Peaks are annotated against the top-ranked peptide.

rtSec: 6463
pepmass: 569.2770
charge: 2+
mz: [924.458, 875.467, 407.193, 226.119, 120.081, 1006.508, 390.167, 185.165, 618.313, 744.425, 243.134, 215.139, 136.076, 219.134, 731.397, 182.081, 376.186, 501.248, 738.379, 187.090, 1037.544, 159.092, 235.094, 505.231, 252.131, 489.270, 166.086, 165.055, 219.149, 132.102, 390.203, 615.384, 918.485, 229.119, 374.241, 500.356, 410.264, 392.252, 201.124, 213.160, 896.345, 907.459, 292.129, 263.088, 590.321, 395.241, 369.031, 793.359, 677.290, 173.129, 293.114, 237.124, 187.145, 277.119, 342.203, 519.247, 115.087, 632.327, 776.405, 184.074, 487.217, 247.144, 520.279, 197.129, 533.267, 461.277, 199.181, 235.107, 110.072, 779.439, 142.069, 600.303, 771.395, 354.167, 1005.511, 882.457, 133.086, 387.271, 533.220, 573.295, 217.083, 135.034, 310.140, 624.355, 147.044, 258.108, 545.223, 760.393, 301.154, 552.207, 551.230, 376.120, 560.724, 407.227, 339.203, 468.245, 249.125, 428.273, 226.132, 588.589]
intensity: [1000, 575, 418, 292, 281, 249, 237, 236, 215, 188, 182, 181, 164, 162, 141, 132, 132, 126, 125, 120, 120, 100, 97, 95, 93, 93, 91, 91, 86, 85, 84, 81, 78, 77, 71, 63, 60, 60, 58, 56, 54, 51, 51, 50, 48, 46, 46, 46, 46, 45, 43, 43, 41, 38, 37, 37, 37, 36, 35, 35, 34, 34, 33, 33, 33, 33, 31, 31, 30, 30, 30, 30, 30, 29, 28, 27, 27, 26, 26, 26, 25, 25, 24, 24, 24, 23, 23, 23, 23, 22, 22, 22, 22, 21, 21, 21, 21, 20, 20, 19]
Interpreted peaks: 387.271: y3 | 500.356: y4 | 615.384: y5 | 744.425: y6 | 875.467: y7 | 1006.508: y8 | 263.088: b2 | 376.120: b3-H2O | 235.094: a2
Proposed sequence: MMMEDILRV
Est. probability: 99%
Mods: none
Monoisotopic mass: 1136.5392 Da
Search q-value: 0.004
Protein match: Ephrin type-B receptor 2 (EPHB2, P29323)
Position in protein: 948-956
Residues the ladder does not order: L7-V9
Likely interfering peptide: IEFVELPQY (2+, m/z 569.30): 182.081: y1 | 243.134: b2 | 310.140: y2 | 390.203: b3 | 407.193: y3 | 489.270: b4 | 520.279: y4 | 618.313: b5 | 731.397: b6

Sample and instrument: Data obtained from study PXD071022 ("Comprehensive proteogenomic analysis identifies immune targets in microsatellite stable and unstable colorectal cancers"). Taxonomy: Homo sapiens. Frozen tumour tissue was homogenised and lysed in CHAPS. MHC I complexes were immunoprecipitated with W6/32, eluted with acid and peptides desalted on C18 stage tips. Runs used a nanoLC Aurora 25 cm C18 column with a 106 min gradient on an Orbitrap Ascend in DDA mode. The sample: material: primary tumor tissue (rectum); clinical group: rectum adenocarcinoma; extract: HLA class I peptides (W6/32 immunoprecipitation). Proteolytic digestion was not part of the sample preparation. Data were collected on Orbitrap Ascend.